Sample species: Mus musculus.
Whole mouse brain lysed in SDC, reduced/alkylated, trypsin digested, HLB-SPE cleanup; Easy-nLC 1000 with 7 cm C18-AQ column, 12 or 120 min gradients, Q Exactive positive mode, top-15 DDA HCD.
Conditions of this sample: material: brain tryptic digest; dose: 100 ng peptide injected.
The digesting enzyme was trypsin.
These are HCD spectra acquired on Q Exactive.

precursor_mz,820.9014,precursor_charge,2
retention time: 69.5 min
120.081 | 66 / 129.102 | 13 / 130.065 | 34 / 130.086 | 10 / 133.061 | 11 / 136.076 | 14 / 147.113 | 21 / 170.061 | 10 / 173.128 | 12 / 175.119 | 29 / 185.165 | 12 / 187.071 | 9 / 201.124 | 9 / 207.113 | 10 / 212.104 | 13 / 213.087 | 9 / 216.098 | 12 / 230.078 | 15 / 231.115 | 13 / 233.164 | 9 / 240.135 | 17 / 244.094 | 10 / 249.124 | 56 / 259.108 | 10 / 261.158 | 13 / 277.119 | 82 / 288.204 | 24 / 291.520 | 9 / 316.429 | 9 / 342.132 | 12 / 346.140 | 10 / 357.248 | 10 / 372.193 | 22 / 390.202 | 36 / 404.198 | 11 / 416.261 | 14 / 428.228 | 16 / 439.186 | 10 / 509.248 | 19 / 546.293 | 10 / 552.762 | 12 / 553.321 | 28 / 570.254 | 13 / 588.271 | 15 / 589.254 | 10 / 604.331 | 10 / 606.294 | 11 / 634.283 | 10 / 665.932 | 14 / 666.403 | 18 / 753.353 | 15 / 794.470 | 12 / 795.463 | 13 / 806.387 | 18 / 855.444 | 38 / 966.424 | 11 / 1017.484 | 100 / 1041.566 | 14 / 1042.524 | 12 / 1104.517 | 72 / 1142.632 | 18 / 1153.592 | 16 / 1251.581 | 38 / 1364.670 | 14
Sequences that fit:
* EFLFSPNDSASDIAK (prob. 0.99)
Chemical formula: C73H109N17O26; Theoretical neutral mass: 1639.7730 Da; Error: +9.3 ppm; Bonds covered: 7 of 14; From protein: Ubiquitin-like protein 3 (Ubl3, Q9Z2M6); Residues: 23-37; Order not fixed by the main ion series: E1-F2, P6-N7, D8-S9, A10-A14
Fragment matches: 1017.484: y10, 277.119: b2, 1104.517: y11, 120.081: Imm-F, 249.124: a2, 1251.581: y12, 390.202: b3, 372.193: b3-H2O, 147.113: y1, 509.248: y10++, 806.387: y8, 230.078: internal ND, 1364.670: y13, 261.158: internal FL, 212.104: internal PN, 129.102: y1-H2O, 552.762: y11++, 606.294: b5-H2O, 604.331: y6, 130.086: y1-NH3, 259.108: b2-H2O, 201.124: y2-NH3, 233.164: internal FL-CO